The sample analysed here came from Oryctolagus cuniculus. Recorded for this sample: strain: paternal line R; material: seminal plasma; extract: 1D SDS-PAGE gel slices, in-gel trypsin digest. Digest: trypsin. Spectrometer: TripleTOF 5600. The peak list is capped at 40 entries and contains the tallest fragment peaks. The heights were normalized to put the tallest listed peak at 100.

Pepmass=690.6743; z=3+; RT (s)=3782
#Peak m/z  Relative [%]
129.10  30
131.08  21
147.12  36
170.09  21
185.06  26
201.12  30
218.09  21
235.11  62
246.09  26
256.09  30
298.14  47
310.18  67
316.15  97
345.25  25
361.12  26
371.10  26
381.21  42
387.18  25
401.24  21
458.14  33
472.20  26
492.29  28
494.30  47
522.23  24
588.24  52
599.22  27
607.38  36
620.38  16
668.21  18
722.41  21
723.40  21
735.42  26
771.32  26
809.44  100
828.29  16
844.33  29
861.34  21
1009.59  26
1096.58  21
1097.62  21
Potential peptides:
1. NMDNLDSALSSLSDLLAYK: 99%
Monoisotopic mass: 2068.9987 Da
Error: +1.2 ppm
Explained intensity: 58%
Bond coverage: 12 of 18
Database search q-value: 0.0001
Neutral mass: 2069.001 Da
Residues whose order the peaks leave open: N1-M2, N4-L5, D6-A8, S10-L12
Annotation: 147.12 [y1]; 201.12 [int(LS)]; 218.09 [a2]; 235.11 [int(AY)]; 246.09 [b2]; 310.18 [y2]; 316.15 [int(LDS)]; 361.12 [b3]; 381.21 [y3]; 387.18 [int(LDSA)]; 458.14 [b4-17]; 494.30 [y4]; 588.24 [b5]; 607.38 [y5]; 722.41 [y6]; 809.44 [y7]; 861.34 [b8]; 1096.58 [y10]